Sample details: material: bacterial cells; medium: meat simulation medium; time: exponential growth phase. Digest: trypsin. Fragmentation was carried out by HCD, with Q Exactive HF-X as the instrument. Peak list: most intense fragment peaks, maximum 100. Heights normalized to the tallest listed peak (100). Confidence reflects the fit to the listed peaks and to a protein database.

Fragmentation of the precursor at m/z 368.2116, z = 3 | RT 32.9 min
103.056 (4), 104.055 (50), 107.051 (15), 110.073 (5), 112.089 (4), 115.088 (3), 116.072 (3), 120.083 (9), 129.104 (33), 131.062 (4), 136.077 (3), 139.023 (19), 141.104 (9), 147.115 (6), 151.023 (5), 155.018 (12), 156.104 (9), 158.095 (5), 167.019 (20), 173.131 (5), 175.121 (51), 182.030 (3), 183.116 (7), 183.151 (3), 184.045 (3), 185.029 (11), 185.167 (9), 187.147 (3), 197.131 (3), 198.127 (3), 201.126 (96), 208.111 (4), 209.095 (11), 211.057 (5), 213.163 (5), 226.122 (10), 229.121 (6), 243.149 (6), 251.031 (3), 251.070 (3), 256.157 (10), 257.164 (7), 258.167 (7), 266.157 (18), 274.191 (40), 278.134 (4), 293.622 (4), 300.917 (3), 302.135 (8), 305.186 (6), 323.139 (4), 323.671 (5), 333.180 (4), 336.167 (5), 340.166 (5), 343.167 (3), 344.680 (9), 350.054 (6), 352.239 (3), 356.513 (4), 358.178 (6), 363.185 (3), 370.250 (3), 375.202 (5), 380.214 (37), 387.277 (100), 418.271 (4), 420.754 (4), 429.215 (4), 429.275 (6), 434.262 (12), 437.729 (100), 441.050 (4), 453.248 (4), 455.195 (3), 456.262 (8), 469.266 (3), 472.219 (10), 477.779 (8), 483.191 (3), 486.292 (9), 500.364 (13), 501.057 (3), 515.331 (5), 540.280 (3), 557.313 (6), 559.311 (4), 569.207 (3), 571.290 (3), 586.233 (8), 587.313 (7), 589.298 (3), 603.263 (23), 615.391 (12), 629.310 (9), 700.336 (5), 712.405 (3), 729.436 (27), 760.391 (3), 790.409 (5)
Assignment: MNKNDILVR - very high
Mods: none
Molecular formula: C46H83N15O14S
Theoretical neutral mass: 1101.5965 Da
Error: +14.9 ppm
Intensity explained: 37%
Cleavages seen: 8 of 8
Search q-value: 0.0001
Precursor neutral mass: 1101.613 Da
Order not shown by the fragments: none
Fragment matches:
387.277  y3
175.121  y1
104.055  M immonium
274.191  y2
729.436  y6
603.263  b5
500.364  y4
615.391  y5
472.219  internal-NKND
486.292  y8^2+
586.233  b5-17
477.779  y8-17^2+
302.135  b5^2+
257.164  y2-17
358.178  internal-KND
429.275  y7^2+
158.095  y1-17
293.622  b5-17^2+
112.089  R-17 immonium
420.754  y7-17^2+
370.250  y3-17
712.405  y6-17
343.167  internal-NDI